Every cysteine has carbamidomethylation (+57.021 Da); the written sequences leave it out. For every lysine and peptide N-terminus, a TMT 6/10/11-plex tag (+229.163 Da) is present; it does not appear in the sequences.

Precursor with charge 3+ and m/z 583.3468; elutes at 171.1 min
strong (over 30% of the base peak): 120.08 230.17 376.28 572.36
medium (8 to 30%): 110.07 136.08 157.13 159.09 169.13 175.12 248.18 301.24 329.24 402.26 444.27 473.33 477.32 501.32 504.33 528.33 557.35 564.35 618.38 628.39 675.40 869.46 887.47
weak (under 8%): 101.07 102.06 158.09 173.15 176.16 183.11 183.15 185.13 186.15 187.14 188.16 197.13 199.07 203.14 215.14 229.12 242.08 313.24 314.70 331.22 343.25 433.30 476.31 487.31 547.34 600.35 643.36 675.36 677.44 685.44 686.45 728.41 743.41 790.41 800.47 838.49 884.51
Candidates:
1. VDLADGSLALSTK | confident
PTMs: only the fixed ones | Elemental formula: C71[13C]8H136N16[15N]2O25 | Error: +3.0 ppm | Share of listed intensity explained: 39% | Bonds covered: 10 of 12 | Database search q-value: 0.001 | Precursor neutral mass: 1747.019 Da | Residues the ladder does not order: G6-S7, L8-A9
Peaks accounted for: 230.17: intact tag | 301.24: a1 | 329.24: b1 | 376.28: y1 | 444.27: b2 | 477.32: y2 | 557.35: b3 | 564.35: y3 | 628.39: b4 | 677.44: y4 | 743.41: b5 | 869.46: b7-18 | 887.47: b7

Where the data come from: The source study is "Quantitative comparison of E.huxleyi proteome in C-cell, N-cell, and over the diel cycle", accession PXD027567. The sample was prepared from Emiliania huxleyi. The digesting enzyme was trypsin. Measured on Q Exactive HF (HCD).